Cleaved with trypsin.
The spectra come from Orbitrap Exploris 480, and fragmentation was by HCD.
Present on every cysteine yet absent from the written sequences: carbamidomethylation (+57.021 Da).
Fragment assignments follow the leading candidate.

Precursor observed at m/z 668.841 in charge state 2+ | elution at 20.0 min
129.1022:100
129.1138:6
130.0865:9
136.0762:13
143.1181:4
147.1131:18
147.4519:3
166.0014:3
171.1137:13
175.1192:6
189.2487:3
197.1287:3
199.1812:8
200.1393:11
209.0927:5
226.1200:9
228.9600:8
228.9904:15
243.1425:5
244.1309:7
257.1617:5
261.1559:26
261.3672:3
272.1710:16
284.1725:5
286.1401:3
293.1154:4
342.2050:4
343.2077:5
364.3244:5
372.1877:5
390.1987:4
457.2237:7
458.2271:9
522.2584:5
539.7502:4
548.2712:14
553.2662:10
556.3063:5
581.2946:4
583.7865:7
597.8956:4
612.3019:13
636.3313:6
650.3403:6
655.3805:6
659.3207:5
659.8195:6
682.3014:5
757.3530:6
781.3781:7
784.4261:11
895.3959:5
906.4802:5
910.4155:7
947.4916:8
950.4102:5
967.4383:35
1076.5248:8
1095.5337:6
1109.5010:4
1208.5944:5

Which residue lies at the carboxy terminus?
Lysine, written K.

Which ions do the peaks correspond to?
m/z 147.1131: y1
m/z 261.1559: y2
m/z 390.1987: y3
m/z 553.2662: y4
m/z 682.3014: y5
m/z 781.3781: y6
m/z 910.4155: y7
m/z 967.4383: y8
m/z 1095.5337: y9
m/z 548.2712: y9²⁺
m/z 583.7865: y10²⁺
m/z 612.3019: y11²⁺
m/z 171.1137: b2
m/z 556.3063: b6
m/z 655.3805: b7
m/z 784.4261: b8
m/z 947.4916: b9
m/z 1076.5248: b10
m/z 129.1022: y1-H2O
m/z 130.0865: y1-NH3
m/z 244.1309: y2-NH3
m/z 372.1877: y3-H2O
m/z 950.4102: y8-NH3
m/z 539.7502: y9-NH3²⁺
m/z 143.1181: a2
m/z 200.1393: AK internal
m/z 257.1617: GAK internal
m/z 286.1401: GEV internal
m/z 293.1154: EY internal
m/z 136.0762: immonium Y

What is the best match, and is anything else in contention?
LGAKGEVEYENK
Confidence in the match: confident, 99%

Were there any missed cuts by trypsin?
1 found, after K4.